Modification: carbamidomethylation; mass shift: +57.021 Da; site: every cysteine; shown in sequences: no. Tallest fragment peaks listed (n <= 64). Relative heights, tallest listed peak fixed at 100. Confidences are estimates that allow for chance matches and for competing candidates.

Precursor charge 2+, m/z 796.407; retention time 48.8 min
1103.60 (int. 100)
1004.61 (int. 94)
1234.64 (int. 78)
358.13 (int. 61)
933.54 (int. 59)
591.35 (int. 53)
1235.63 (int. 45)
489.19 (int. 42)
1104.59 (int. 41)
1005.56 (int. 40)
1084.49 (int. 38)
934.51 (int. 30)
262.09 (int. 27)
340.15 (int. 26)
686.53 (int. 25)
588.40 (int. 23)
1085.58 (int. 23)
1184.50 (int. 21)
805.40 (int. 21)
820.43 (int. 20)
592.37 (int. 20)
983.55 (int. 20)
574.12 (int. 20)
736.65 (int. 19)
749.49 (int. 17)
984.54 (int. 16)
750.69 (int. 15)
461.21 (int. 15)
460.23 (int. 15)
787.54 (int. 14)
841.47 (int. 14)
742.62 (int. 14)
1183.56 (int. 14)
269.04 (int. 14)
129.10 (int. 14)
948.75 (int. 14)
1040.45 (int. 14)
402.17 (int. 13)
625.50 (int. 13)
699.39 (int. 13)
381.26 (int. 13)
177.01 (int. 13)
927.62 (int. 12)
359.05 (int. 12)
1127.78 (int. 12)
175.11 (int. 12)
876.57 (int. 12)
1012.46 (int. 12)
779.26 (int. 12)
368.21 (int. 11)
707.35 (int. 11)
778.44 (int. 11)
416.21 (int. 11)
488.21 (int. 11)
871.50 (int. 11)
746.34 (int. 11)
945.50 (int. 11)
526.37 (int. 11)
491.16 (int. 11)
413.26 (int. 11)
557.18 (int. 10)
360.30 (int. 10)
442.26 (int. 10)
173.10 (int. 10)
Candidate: GYHMVAGAVDVGLFR, probability 99%
PTMs: none | Chemical formula: C72H110N20O19S | Explained intensity: 55% | Observed mass: 1590.799 Da | Residues whose order the peaks leave open: G1-Y2, V9-D10, V11-F14
Fragment matches: 175.11: y1, 340.15: b3-H2O, 358.13: b3, 359.05: b3 M+1, 461.21: a4, 489.19: b4, 591.35: y5, 592.37: y5 M+1, 686.53: y13++, 787.54: p-H2O++, 805.40: y7, 876.57: y8, 933.54: y9, 934.51: y9 M+1, 1004.61: y10, 1005.56: y10 M+1, 1103.60: y11, 1104.59: y11 M+1, 1234.64: y12, 1235.63: y12 M+1

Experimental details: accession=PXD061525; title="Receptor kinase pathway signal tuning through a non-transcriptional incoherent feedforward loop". Source species: Arabidopsis thaliana. Sample conditions: treatment: CLE45 peptide; material: roots; dose: 20 nM; time: 3 h treatment; extract: anti-GFP immunoprecipitate, gel lane 15-250 kDa. Enzyme: trypsin. Measurements were performed with Orbitrap Fusion as the instrument. Fragment masses are of low resolution, good to about 0.5 m/z.